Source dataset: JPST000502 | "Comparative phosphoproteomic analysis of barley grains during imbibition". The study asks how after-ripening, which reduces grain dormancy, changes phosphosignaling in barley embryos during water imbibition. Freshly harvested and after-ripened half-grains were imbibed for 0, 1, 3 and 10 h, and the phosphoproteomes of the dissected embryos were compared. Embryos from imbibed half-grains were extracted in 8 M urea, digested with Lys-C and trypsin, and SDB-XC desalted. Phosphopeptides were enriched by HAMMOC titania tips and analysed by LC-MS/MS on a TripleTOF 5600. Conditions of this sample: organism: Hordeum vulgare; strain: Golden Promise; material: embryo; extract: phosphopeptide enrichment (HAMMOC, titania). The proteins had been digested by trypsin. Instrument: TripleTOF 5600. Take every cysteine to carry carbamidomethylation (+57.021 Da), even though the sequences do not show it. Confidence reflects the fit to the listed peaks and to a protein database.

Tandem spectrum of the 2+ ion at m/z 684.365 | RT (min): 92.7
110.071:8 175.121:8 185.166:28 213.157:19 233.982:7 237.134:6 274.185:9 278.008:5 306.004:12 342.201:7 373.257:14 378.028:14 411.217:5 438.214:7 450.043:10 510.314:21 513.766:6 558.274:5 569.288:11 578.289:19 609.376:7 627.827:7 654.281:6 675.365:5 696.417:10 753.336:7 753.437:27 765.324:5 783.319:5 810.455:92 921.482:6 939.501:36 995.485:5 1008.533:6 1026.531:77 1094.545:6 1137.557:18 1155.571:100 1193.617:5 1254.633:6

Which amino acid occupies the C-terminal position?
Arginine (R)

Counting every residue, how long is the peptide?
It contains 13 residues.

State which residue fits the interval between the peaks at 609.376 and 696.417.
The interval measures 87.041 and matches serine (S), residue mass 87.032.

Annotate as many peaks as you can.
110.071 → imm. H
175.121 → y1+
185.166 → a2+
213.157 → b2+
237.134 → internal-VH
274.185 → y2+
342.201 → b3+
373.257 → y3+
411.217 → b4-H2O+
510.314 → y4+
513.766 → y10++
558.274 → b5+
569.288 → y11-H2O++
578.289 → y11++
609.376 → y5+
627.827 → y12++
675.365 → parent-H2O++
696.417 → y6+
753.437 → y7+
810.455 → y8+
921.482 → y9-H2O+
939.501 → y9+
995.485 → b10+
1008.533 → y10-H2O+
1026.531 → y10+
1094.545 → b11+
1137.557 → y11-H2O+
1155.571 → y11+
1193.617 → b12+
1254.633 → y12+

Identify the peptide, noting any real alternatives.
LVESEGGSVHVVR (confidence 99%)

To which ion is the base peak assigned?
The signal at m/z 1155.571 corresponds to y11+, namely the last 11 residues (ESEGGSVHVVR), charge 1+.